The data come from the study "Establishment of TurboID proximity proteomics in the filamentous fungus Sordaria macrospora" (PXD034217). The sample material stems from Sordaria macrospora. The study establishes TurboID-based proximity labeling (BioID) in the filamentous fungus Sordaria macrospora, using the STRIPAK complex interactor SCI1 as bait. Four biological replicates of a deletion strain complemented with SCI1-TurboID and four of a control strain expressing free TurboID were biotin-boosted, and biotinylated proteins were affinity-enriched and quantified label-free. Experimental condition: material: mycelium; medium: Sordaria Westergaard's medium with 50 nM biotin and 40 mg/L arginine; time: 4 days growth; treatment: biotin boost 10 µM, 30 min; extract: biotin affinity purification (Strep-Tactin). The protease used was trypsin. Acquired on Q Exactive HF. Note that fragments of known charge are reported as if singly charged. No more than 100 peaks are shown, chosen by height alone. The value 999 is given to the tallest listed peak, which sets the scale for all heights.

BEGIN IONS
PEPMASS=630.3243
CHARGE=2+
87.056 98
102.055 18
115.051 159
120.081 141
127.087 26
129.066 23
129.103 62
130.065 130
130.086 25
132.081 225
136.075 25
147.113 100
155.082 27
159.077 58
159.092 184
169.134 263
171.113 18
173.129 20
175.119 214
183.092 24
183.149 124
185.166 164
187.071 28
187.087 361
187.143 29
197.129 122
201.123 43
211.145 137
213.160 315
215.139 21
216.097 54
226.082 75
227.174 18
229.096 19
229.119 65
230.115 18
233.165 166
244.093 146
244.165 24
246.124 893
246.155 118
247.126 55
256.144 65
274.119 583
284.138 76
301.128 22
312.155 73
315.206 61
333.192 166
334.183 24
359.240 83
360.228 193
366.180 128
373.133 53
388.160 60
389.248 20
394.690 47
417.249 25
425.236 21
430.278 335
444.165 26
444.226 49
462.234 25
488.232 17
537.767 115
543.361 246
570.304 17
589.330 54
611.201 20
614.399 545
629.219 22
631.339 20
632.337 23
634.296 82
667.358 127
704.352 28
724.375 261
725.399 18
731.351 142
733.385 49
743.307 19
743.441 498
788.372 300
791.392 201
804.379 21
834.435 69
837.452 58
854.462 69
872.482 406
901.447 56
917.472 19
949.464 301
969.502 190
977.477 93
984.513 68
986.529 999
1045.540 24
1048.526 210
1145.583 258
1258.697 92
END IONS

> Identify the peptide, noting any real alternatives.
SWNEEAIALAR (very strong)

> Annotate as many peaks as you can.
87.056 immonium N, 102.055 immonium E, 159.092 immonium W, 175.119 y1, 216.097 internal-NE-CO, 226.082 internal-NE-H2O, 244.093 internal-NE, 246.124 a2, 246.155 y2, 247.126 a2 13C, 274.119 b2, 301.128 internal-WN, 359.240 y3, 373.133 internal-NEE, 388.160 b3, 430.278 y4, 543.361 y5, 614.399 y6, 743.441 y7, 872.482 y8, 969.502 y9-NH3, 986.529 y9

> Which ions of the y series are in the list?
y1, y2, y3, y4, y5, y6, y7, y8 and y9.

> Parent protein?
NAD-dependent epimerase/dehydratase domain-containing protein (SMACR_06898, A0A8S8ZZ93), residues 171 to 181.